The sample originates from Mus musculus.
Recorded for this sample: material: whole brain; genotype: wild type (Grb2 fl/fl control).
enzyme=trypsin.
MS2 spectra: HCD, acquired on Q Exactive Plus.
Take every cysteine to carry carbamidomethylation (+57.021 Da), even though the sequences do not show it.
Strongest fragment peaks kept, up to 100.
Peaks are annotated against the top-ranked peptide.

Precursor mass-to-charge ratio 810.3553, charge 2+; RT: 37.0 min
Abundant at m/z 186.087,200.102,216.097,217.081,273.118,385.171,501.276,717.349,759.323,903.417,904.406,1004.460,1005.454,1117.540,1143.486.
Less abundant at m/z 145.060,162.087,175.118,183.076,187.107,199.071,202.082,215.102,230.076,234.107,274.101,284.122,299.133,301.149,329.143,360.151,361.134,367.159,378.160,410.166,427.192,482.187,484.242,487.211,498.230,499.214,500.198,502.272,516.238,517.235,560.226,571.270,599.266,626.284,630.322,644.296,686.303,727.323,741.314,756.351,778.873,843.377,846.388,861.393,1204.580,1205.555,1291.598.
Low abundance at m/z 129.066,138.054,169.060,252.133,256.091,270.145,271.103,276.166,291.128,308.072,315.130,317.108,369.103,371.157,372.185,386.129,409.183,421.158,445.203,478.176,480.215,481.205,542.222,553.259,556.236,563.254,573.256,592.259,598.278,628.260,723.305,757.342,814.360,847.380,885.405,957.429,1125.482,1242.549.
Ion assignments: 183.076 (b2-NH3+), 200.102 (b2+), 216.097 (y2-H2O+), 217.081 (y2-NH3+), 234.107 (y2+), 252.133 (int PTA-H2O), 270.145 (int PTA), 273.118 (y3-H2O+), 274.101 (y3-NH3+), 284.122 (b3-NH3+), 291.128 (y3+), 301.149 (b3+), 315.130 (int AGAD), 360.151 (y4-H2O+), 361.134 (y4-NH3+), 372.185 (int VSGQ), 378.160 (y4+), 385.171 (int ADPT), 427.192 (b5-H2O+), 445.203 (b5+), 498.230 (b6-H2O+), 499.214 (b6-NH3+), 516.238 (b6+), 556.236 (b7-NH3+), 571.270 (int PTADVS), 573.256 (b7+), 592.259 (y6+), 626.284 (b8-H2O+), 644.296 (b8+), 741.314 (b9-H2O+), 759.323 (b9+), 843.377 (y9-H2O+), 861.393 (y9+), 957.429 (b11+), 1125.482 (b13-H2O+), 1143.486 (b13+), 1242.549 (b14+)
Best candidate: AQTGSAGADPTADVSGQS
Match confidence: probable, 90%
Calculated monoisotopic mass: 1618.7071 Da
Mass error: -6.8 ppm
Share of listed intensity explained: 38%
Backbone bonds with an ion: 13 of 17
From protein: CLIP-associating protein 2 (Clasp2, Q8BRT1)
Location: 1269-1286
Species: Mus musculus
Precursor neutral mass: 1618.696 Da
Order not fixed by the main ion series: A1-Q2, G4-S5, P10-T11, Q17-S18